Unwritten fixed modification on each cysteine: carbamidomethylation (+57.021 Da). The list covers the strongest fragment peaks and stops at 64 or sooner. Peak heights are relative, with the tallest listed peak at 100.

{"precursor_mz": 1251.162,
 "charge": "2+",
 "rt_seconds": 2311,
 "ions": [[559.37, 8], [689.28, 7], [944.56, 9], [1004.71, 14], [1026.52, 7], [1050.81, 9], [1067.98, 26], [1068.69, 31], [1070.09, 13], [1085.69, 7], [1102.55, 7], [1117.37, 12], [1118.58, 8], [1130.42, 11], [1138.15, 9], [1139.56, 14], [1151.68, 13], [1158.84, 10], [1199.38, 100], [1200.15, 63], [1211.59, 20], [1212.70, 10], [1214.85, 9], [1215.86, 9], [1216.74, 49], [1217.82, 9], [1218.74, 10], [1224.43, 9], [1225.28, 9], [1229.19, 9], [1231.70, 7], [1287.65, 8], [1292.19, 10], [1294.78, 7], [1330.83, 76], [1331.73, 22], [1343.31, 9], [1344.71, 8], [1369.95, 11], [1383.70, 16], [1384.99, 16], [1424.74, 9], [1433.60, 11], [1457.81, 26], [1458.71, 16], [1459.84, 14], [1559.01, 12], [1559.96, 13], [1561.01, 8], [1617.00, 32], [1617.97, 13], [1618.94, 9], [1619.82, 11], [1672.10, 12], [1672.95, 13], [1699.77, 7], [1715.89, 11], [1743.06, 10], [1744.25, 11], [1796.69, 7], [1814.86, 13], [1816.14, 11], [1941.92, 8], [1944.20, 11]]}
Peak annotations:
1457.81: y14+
1458.71: y14+ isotope
1559.96: y15+ isotope
1672.95: y16+ isotope
1672.10: y16+
1559.01: y15+
1744.25: y17+ isotope
1743.06: y17+
1158.84: b12+
1215.86: y11+
559.37: y5+
1026.52: b10-H2O+
1085.69: y21++
Candidates:
* AM[Oxidation]LQDIAALTGGQVISEEVGLELK	probable, 90%
Mods: oxidation on M2; Elemental formula: C108H185N27O38S; Theoretical neutral mass: 2500.3095 Da; Intensity explained: 15%; Cleavages seen: 8 of 23; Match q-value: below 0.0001; Measured neutral mass: 2500.309 Da

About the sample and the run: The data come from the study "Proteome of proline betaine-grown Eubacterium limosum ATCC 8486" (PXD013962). Sample: Eubacterium limosum. Sample conditions: strain: ATCC 8486; material: cells; medium: defined medium with 50 mM proline betaine; treatment: growth substrate proline betaine. The protease used was trypsin. Measurements were performed with Orbitrap Fusion as the instrument. Expect fragment mass errors of up to 0.5 m/z.